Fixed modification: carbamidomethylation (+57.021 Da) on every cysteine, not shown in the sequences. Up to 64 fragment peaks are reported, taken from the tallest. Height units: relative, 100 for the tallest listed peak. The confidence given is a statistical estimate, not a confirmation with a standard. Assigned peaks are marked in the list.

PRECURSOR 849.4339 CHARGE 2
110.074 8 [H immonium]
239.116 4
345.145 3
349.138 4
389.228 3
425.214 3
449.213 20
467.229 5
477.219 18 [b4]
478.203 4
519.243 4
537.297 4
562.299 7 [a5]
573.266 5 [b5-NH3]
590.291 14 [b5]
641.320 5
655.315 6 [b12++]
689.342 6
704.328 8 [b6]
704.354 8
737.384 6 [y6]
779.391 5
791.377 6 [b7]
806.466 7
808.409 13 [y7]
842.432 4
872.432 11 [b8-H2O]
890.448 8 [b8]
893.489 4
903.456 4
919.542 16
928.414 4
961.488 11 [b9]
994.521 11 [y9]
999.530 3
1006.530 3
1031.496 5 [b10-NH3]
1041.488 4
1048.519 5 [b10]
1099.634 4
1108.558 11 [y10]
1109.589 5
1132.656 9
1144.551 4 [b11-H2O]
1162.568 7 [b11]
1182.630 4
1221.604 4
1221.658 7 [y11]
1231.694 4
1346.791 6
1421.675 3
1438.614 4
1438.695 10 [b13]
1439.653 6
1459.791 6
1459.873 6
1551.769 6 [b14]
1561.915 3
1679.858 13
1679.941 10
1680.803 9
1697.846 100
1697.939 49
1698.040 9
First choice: (-17.03)-QLDHLNSVASNFEIK (confidence 0.99)
PTMs: cyclisation to pyroglutamate on the N-terminus
Elemental formula: C75H116N20O25
Calculated mass: 1696.8420 Da
Precursor mass error: +6.6 ppm
Bond coverage: 11 of 14
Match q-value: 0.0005
Protein's organism: Strongyloides stercoralis
Order not fixed by the main ion series: Q1-H4

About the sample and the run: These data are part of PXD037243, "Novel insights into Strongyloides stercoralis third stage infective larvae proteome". Taxon: Strongyloides stercoralis. Sample conditions: material: infective third-stage larvae (iL3); time: 3 days agar plate culture; extract: RapiGest SF in TEAB lysate, tryptic digest. Digested with trypsin. Instrument: TripleTOF 5600.